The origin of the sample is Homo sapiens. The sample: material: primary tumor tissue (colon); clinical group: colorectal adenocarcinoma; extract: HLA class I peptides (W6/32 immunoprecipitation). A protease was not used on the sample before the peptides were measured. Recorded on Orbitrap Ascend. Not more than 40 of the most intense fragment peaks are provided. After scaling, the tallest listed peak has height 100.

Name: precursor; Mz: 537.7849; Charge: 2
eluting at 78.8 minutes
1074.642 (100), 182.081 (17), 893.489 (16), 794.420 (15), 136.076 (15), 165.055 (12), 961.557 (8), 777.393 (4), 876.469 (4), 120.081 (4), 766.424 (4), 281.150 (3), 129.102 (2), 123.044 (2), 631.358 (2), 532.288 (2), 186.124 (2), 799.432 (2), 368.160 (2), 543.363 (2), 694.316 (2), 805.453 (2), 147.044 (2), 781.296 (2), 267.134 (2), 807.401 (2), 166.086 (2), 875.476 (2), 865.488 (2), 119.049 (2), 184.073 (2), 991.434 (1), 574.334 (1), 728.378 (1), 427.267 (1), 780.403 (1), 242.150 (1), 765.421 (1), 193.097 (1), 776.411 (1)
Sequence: GKIQFGYVY
Reliability: secure
Formula: C53H75N11O13; Calculated monoisotopic mass: 1073.5546 Da; Matched intensity: 37%; Source protein: Protein YIPF5 (YIPF5, Q969M3)
Fragment annotation: imm(F) (120.081), imm(Y) (136.076), y1 (182.081), b2 (186.124), y2 (281.150), FGY internal (368.160), b4 (427.267), b5 (574.334), b6 (631.358), a7 (766.424), b7-H2O (776.411), b7-NH3 (777.393), b7 (794.420), b8-H2O (875.476), b8-NH3 (876.469), b8 (893.489)